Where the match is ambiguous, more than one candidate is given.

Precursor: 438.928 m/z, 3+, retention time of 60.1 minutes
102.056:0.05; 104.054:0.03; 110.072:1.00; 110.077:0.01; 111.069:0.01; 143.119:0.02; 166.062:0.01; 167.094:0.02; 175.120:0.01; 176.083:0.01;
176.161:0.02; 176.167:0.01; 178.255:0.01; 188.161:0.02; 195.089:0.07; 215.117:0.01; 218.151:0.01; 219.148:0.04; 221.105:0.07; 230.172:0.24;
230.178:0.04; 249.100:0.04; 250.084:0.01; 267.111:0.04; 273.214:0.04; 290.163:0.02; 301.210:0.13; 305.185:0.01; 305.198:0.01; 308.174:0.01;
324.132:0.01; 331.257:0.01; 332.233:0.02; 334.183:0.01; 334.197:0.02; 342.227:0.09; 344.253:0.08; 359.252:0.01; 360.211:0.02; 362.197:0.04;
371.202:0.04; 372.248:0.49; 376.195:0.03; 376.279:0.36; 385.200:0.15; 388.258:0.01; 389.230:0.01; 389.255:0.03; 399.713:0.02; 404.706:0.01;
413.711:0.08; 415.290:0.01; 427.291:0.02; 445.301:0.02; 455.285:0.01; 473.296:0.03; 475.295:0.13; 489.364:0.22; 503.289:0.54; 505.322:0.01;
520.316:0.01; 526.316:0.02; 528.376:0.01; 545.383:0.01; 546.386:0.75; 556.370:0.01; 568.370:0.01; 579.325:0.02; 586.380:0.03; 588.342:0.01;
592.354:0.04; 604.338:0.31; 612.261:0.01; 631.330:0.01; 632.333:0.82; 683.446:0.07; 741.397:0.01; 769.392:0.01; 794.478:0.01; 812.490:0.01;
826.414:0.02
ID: [TMT6plex]-AAMEHGLK[TMT6plex] (high)
PTMs: a TMT 6/10/11-plex tag on the N-terminus and a TMT 6/10/11-plex tag on K8
Molecular formula: C52[13C]8H101N13[15N]2O15S
Explained intensity: 87%
Backbone bonds with an ion: 7 of 7
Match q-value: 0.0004
From protein: Small ribosomal subunit protein uS11 (rpsK, B8G1Z2)
Position in protein: 73-80
Neutral mass: 1313.762 Da
Order not fixed by the main ion series: none
Assignments: y_1 (376.279); y_2 (489.364); y_3 (546.386); y_4 (683.446); y_4 2+ (342.227); y_5 (812.490); b_1 (301.210); b_2 (372.248); b_3 (503.289); b_4 (632.333); b_5 (769.392); b_5 2+ (385.200); b_6 (826.414); b_6 2+ (413.711); y_1-NH3 (359.252); y_3-H2O (528.376); y_5-H2O (794.478); b_5-H2O 2+ (376.195); b_6-H2O 2+ (404.706); a_1 (273.214); a_2 (344.253); a_3 (475.295); a_4 (604.338); a_5 (741.397); internal-HG-CO (167.094); internal-HG (195.089); internal-EH-H2O (249.100); internal-EH (267.111); internal-HGL (308.174); internal-EHG (324.132); imm E (102.056); imm M (104.054); imm H (110.072); intact tag (230.172)

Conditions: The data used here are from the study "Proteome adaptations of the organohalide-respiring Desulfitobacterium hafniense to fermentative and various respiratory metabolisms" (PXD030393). Source organism: Desulfitobacterium hafniense DCB-2. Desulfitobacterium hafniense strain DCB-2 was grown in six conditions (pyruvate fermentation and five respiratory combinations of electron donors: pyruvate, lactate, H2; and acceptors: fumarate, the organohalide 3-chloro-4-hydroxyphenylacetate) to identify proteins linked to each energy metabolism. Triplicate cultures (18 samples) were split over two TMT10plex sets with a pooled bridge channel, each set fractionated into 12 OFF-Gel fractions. The sample: strain: DCB-2; material: cells; extract: OFF-Gel peptide fraction; fraction: 09. Proteins were cut into peptides with trypsin. Instrument used: Orbitrap Fusion Lumos. Fragmentation used: HCD.